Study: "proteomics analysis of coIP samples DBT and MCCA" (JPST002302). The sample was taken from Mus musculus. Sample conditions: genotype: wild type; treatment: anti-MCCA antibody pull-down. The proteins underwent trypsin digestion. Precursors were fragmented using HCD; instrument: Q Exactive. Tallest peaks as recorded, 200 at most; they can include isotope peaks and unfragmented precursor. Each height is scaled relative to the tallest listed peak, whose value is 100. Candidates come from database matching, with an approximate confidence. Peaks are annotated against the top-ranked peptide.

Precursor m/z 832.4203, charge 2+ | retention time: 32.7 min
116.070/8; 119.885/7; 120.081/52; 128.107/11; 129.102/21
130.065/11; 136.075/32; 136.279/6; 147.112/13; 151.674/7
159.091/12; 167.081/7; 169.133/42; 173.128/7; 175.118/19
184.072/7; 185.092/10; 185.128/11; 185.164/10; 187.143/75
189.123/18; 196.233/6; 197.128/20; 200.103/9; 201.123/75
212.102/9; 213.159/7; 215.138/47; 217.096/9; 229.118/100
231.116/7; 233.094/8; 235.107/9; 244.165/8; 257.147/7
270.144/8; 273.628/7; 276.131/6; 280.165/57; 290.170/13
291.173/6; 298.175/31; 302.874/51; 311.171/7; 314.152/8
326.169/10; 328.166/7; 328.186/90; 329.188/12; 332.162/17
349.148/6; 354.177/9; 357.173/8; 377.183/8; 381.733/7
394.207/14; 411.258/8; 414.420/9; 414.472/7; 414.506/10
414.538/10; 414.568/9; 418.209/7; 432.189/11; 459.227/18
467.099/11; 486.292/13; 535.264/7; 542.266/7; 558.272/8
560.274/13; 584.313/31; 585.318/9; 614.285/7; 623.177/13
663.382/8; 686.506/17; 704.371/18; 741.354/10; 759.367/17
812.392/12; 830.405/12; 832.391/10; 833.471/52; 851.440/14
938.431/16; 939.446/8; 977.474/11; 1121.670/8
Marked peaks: 229.12 (b2) | 328.19 (b3) | 201.12 (a2) | 280.17 (int. PVT-H2O) | 120.08 (F immonium) | 298.18 (int. PVT) | 189.12 (y2) | 459.23 (b4) | 759.37 (b7) | 332.16 (int. VMT) | 486.29 (y5) | 290.17 (y3) | 560.27 (b5) | 812.39 (b8-H2O) | 830.41 (b8) | 329.19 (b3 M+1) | 432.19 (int. MTQA) | 977.47 (b9) | 741.35 (b7-H2O) | 411.26 (int. PVTL) | 314.15 (int. VMT-H2O) | 377.18 (int. AAFS) | 311.17 (int. NPV) | 542.27 (b5-H2O) | 418.21 (int. QAAF) | 349.15 (int. FSN)
Best match: DIVMTQAAFSNPVTLG, high
Formula: C73H118N18O24S; Share of listed intensity explained: 42%; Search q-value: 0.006; Termini: one end was not made by the enzyme; Order taken from the database: D1-I2, Q6-A7, S10-N11, P12-V13, L15-G16